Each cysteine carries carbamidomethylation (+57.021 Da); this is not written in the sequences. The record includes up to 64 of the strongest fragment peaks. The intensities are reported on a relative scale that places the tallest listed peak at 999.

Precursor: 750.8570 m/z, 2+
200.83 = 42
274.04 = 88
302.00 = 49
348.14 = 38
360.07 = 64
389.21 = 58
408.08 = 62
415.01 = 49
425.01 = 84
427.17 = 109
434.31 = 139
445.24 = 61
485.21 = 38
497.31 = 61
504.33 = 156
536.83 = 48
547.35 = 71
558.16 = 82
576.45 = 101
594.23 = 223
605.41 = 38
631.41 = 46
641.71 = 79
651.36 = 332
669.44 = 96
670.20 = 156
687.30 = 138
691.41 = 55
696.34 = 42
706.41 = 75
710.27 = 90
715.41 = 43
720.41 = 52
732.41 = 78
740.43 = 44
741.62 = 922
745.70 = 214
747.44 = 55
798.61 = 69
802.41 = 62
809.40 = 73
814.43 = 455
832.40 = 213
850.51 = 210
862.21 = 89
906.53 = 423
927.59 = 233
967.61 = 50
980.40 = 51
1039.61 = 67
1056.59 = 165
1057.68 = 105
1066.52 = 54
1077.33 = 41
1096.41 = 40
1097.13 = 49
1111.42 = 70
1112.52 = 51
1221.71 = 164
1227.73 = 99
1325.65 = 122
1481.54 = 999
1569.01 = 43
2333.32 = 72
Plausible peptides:
- ASNTAELYFDDVR (confidence 99%)
Formula: C65H97N17O24
Share of listed intensity explained: 46%
Backbone bonds with an ion: 8 of 12
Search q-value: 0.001
Protein: Cyclohexane-1-carbonyl-CoA dehydrogenase (acdA3, A0A975BLG8)
Observed mass: 1499.699 Da
Peak annotations:
200.83 = 42 <?>
274.04 = 88 <?>
302.00 = 49 <?>
348.14 = 38 <?>
360.07 = 64 <?>
389.21 = 58 <y3>
408.08 = 62 <?>
415.01 = 49 <?>
425.01 = 84 <?>
427.17 = 109 <b5-H2O>
434.31 = 139 <?>
445.24 = 61 <b5>
485.21 = 38 <?>
497.31 = 61 <?>
504.33 = 156 <y4>
536.83 = 48 <?>
547.35 = 71 <?>
558.16 = 82 <?>
576.45 = 101 <?>
594.23 = 223 <?>
605.41 = 38 <?>
631.41 = 46 <?>
641.71 = 79 <?>
651.36 = 332 <y5>
669.44 = 96 <b7-H2O>
670.20 = 156 <?>
687.30 = 138 <b7>
691.41 = 55 <?>
696.34 = 42 <?>
706.41 = 75 <y12-H2O^2>
710.27 = 90 <?>
715.41 = 43 <y12^2>
720.41 = 52 <?>
732.41 = 78 <?>
740.43 = 44 <?>
741.62 = 922 <precursor-H2O^2>
745.70 = 214 <?>
747.44 = 55 <?>
798.61 = 69 <?>
802.41 = 62 <?>
809.40 = 73 <?>
814.43 = 455 <y6>
832.40 = 213 <b8-H2O>
850.51 = 210 <b8>
862.21 = 89 <?>
906.53 = 423 <?>
927.59 = 233 <y7>
967.61 = 50 <?>
980.40 = 51 <b9-NH3>
1039.61 = 67 <y8-NH3>
1056.59 = 165 <y8>
1057.68 = 105 <y8 isotope>
1066.52 = 54 <?>
1077.33 = 41 <?>
1096.41 = 40 <?>
1097.13 = 49 <?>
1111.42 = 70 <?>
1112.52 = 51 <b10>
1221.71 = 164 <?>
1227.73 = 99 <b11>
1325.65 = 122 <y11-NH3>
1481.54 = 999 <?>
1569.01 = 43 <?>
2333.32 = 72 <?>

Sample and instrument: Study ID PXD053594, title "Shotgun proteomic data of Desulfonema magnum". Source organism: Desulfonema magnum str. Montpellier. Experimental condition: material: cells; medium: succinate; extract: whole-cell lysate, in-solution tryptic digest (shotgun). The protease here was trypsin. Analysis was carried out on Bruker Daltonics amaZon series. Fragment masses are of low resolution, good to about 0.5 m/z.